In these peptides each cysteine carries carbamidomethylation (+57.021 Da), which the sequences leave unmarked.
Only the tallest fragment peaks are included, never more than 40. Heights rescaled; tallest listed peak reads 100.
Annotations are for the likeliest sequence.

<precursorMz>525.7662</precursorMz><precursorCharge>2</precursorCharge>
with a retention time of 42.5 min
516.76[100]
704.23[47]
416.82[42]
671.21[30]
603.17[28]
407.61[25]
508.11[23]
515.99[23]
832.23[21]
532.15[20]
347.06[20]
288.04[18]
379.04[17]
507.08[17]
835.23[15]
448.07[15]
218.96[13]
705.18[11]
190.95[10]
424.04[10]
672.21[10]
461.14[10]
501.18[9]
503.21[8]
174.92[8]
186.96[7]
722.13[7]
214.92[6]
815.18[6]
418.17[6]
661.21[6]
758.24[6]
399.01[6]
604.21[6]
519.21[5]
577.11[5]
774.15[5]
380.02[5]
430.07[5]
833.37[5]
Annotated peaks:
516.76  parent-H2O++
704.23  y6
416.82  y7++
603.17  y5
407.61  y7-H2O++
832.23  y7
532.15  y4
347.06  b3
288.04  y2
448.07  b4
218.96  b2
705.18  y6 isotope
190.95  a2
501.18  b5-H2O
174.92  y1
815.18  y7-NH3
399.01  y3-H2O
604.21  y5 isotope
519.21  b5
430.07  b4-H2O
833.37  y7 isotope
Shortlist:
- FAQTADEIR: 99%
Modified residues: none; Precursor error: +3.5 ppm; Backbone bonds with an ion: 6 of 8; Observed mass: 1049.518 Da; Order not shown by the fragments: F1-A2, D6-E7

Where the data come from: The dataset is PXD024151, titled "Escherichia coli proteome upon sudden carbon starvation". Species: Escherichia coli. Conditions of this sample: material: cells. The peptides result from digestion with trypsin. How were the spectra acquired? On LTQ Orbitrap Elite, using CID. Fragment tolerance: 0.5 m/z.